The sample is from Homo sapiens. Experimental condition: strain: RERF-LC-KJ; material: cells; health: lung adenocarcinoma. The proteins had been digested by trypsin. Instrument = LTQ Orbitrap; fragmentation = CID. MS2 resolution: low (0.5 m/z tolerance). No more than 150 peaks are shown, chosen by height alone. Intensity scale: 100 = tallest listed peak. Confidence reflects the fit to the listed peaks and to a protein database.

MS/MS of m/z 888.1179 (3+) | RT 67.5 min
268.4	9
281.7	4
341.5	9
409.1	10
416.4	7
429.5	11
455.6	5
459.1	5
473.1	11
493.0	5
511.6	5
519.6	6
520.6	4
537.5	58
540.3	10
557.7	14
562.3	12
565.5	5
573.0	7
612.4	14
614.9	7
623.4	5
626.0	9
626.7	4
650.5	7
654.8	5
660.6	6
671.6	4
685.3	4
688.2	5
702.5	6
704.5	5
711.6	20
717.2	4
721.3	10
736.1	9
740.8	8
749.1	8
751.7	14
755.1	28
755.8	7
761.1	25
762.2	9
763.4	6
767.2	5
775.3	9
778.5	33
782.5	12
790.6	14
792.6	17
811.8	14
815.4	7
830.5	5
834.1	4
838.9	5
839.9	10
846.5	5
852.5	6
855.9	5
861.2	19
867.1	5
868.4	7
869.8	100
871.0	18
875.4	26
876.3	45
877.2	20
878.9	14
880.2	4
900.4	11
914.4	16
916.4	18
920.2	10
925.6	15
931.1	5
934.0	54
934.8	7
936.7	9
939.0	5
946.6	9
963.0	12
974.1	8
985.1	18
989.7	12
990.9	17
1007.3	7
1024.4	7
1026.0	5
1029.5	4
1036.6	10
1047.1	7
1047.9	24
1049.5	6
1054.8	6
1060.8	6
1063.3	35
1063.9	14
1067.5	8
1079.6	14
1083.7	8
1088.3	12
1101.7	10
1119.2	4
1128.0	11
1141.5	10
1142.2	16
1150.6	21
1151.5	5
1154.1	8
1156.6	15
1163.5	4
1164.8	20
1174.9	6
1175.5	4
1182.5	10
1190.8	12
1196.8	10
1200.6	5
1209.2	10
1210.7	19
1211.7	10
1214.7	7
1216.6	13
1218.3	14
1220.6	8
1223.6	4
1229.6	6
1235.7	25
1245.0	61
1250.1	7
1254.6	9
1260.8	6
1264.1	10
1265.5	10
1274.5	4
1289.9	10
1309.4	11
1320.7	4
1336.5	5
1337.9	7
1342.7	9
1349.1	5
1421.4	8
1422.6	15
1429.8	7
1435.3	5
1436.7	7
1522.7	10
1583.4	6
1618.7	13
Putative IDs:
1. IVATSQTSQYGGDLTNTFGAIQYAR (strong)
Modifications: none
Elemental formula: C116H180N32O40
Calculated monoisotopic mass: 2661.3035 Da
Precursor mass error: +10.7 ppm
Explained intensity: 28%
Peptide ends: one end was not made by the enzyme
Residues whose order the peaks leave open: I1-Q9, G11-L14, N16-T17
Assignments: 409.1 [y3]; 537.5 [y4]; 650.5 [y5]; 711.6 [b14^2+]; 721.3 [y6]; 778.5 [y7]; 792.6 [y15^2+]; 869.8 [b17^2+]; 916.4 [b9]; 925.6 [y8]; 934.0 [b18-H2O^2+]; 1063.3 [b21^2+]; 1079.6 [b10]; 1128.0 [b22^2+]; 1209.2 [b23^2+]; 1245.0 [b24^2+]; 1522.7 [b15]